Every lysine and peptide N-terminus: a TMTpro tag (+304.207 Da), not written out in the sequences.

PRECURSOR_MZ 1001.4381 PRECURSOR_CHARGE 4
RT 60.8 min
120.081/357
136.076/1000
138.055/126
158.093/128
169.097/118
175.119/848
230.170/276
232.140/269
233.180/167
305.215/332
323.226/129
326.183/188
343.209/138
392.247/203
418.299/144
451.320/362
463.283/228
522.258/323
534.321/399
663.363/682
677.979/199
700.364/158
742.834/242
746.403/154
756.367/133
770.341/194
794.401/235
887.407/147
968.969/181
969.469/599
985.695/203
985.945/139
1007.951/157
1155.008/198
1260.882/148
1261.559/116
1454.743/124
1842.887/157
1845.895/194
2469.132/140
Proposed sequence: SAAEM[+15.9949]YGSSFDLDYDFQRDYYDRMYSYPAR - 90%
Formula: C172[13C]7H249N41[15N]2O58S2 | Theoretical neutral mass: 4001.7474 Da | Precursor error: -6.0 ppm | Intensity explained: 59% | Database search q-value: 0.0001 | Organism: Homo sapiens | Precursor neutral mass: 4001.723 Da | Residues whose order the peaks leave open: M5-D13, Y14-D19, Y20-D22, Y25-Y27, P28-A29
Marked peaks: F immonium = 120.08, Y immonium = 136.08, y_1-NH3+ = 158.09, PA internal = 169.10, y_1+ = 175.12, tag ion = 305.22, y_3-NH3+ = 326.18, y_3+ = 343.21, b_1+ = 392.25, b_2+ = 463.28, y_8++ = 522.26, b_3+ = 534.32, b_4+ = 663.36, y_11++ = 742.83, b_5-CH4SO+ = 746.40, y_6+ = 756.37, y_17+++ = 770.34, y_7+ = 887.41, y_17++ = 1155.01

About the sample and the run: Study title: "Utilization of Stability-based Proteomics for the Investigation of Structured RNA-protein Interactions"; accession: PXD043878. Species of origin: Homo sapiens. Experimental condition: strain: LNCaP; material: nuclear lysate. Digestion of the proteins employed trypsin. MS instrument: Orbitrap Exploris 480 | fragmentation: HCD.